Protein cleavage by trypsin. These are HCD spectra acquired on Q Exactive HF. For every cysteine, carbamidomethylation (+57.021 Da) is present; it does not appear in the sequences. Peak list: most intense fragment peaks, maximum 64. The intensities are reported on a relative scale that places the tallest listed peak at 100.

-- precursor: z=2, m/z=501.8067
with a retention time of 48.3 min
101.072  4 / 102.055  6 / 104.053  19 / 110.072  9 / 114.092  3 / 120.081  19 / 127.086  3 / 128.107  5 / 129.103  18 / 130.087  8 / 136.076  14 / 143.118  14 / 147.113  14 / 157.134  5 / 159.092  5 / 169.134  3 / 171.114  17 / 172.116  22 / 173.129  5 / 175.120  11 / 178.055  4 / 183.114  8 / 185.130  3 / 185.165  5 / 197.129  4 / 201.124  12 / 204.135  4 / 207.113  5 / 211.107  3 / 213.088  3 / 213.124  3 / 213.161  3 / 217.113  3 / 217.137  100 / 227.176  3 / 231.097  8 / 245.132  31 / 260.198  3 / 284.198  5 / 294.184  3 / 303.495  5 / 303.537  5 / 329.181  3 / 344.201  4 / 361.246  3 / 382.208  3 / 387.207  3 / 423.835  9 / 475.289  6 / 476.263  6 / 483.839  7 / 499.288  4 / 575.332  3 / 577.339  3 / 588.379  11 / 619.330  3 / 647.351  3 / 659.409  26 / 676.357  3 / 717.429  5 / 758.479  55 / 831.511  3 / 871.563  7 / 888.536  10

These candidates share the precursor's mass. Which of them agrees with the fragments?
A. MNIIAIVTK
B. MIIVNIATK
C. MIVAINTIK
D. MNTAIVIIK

C, sequence MIVAINTIK.

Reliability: near certain
Assignments: {"104.05": "imm(M)", "129.10": "y1-H2O", "130.09": "y1-NH3", "143.12": "int(VA-CO)", "147.11": "y1", "157.13": "int(AI-CO)", "171.11": "int(VA)", "185.13": "int(AI)", "185.17": "int(IV-CO)", "213.16": "int(IV)", "217.14": "a2", "245.13": "b2", "260.20": "y2", "284.20": "int(IVA)", "329.18": "int(INT)", "344.20": "b3", "361.25": "y3", "475.29": "y4", "588.38": "y5", "659.41": "y6", "758.48": "y7", "871.56": "y8"}